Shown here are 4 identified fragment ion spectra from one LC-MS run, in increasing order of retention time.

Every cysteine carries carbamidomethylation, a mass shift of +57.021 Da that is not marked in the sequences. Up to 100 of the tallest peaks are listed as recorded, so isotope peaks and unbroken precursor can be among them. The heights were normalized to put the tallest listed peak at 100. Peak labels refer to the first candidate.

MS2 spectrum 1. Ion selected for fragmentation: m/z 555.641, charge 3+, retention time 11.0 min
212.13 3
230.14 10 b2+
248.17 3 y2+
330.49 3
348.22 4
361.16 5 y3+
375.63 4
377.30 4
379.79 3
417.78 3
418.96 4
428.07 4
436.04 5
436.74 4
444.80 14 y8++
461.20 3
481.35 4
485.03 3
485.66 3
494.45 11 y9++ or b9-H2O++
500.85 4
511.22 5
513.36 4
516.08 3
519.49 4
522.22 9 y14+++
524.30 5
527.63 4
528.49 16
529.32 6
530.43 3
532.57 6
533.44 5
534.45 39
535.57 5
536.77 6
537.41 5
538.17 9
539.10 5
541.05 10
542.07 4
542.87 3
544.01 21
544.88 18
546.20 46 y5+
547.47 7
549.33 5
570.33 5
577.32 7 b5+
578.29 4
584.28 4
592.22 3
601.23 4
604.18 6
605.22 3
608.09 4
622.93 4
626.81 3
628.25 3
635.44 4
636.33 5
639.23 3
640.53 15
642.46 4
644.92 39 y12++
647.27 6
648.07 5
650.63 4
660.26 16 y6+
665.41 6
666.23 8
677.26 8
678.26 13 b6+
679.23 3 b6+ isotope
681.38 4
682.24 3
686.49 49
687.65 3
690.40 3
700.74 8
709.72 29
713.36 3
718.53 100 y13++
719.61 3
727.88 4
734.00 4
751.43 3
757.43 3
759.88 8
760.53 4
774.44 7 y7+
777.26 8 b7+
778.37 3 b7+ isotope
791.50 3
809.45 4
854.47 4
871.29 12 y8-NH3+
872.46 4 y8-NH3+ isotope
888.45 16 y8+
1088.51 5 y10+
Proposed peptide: TKM(ox)SITVNNNGKITK (99%)

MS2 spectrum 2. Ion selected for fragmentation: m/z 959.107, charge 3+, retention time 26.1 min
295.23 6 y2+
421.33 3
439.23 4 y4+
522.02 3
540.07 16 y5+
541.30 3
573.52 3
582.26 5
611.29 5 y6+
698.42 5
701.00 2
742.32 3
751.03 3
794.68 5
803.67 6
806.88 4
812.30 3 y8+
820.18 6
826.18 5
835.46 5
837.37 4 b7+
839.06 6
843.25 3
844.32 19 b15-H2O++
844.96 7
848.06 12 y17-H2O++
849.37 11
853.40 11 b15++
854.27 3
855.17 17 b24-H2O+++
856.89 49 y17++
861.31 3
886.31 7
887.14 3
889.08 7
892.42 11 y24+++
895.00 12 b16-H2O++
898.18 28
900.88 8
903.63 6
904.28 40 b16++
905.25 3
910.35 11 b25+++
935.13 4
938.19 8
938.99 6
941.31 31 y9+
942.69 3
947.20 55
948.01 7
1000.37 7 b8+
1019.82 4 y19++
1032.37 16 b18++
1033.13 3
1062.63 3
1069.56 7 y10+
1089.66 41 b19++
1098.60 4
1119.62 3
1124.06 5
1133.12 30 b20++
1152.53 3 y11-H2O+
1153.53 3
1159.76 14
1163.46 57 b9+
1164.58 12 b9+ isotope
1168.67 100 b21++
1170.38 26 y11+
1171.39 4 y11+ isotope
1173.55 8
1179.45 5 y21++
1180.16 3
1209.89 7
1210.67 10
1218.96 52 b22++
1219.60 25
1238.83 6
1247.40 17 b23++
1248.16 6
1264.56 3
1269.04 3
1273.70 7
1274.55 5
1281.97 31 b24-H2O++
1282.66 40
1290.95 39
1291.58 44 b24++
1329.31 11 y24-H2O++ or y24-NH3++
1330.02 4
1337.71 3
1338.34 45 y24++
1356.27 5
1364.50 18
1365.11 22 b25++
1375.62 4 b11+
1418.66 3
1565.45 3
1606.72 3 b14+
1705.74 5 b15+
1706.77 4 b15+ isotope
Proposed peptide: TVTDTYRYYPDSGSVTKENSATGSFE (99%)

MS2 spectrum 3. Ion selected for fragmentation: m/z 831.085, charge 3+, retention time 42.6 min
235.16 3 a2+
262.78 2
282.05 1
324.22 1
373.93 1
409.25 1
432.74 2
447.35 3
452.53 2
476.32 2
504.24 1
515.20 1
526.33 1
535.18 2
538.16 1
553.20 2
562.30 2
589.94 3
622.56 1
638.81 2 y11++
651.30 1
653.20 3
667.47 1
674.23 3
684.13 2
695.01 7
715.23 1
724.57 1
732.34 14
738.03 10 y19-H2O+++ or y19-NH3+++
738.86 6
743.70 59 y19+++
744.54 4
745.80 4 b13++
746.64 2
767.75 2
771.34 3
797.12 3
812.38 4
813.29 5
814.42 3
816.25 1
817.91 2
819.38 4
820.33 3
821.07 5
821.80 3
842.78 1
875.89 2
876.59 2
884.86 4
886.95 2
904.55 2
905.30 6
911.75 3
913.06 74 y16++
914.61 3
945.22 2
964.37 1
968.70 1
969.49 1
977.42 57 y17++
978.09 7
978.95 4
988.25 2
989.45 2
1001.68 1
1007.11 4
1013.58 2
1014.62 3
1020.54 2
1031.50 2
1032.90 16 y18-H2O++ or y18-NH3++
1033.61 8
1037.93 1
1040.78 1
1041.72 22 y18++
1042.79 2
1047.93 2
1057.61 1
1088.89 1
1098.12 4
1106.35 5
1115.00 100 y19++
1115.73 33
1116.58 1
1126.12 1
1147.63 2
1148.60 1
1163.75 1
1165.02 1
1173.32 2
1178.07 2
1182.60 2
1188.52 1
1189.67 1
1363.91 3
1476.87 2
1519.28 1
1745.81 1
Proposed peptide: YVFQEGQYLSSSTVENWLGRK (99%)

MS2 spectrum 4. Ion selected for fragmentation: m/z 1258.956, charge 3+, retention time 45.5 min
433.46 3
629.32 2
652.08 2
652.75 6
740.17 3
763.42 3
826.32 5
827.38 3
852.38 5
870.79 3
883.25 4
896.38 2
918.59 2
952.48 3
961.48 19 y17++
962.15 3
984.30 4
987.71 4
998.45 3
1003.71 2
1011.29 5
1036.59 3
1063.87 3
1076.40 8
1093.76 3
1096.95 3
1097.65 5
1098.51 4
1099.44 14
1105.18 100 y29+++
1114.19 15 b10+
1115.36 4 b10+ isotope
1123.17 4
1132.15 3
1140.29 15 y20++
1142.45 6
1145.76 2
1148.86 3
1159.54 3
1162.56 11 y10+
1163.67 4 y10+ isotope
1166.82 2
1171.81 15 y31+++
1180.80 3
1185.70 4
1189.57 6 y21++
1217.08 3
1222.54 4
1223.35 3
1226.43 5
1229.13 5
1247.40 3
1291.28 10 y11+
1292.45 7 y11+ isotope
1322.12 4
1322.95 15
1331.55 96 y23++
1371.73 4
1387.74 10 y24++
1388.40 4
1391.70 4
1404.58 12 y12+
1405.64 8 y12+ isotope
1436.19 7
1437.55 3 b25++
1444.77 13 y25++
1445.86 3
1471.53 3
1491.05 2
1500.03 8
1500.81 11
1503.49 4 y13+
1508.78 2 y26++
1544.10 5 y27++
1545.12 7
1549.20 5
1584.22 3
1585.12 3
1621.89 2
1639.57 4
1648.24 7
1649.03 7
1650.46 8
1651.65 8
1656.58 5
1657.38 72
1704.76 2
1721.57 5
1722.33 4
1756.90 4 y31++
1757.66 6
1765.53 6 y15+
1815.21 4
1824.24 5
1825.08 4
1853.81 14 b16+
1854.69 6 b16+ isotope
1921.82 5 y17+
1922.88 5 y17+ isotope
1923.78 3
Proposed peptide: VYAEPQAQNIPWVKNDGVDFVLECTGFYTSKAK (99%)

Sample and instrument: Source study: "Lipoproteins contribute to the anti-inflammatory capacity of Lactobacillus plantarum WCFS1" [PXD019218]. Sample from Lactiplantibacillus plantarum WCFS1. Culture supernatant proteins TCA-precipitated, SDS-PAGE, five gel slices per sample, in-gel trypsin digestion, C18 cleanup, nanoLC (EASY-nLC) on LTQ Orbitrap XL, label-free quantitation. The sample: strain: WCFS1; material: culture supernatant proteins; medium: chemically defined medium; extract: TCA precipitation, SDS-PAGE gel slices; genotype: lgt deletion mutant; fraction: gel slice 5. Protease for the digest: trypsin. The method of fragmentation was CID. Fragment tolerance: 0.5 m/z.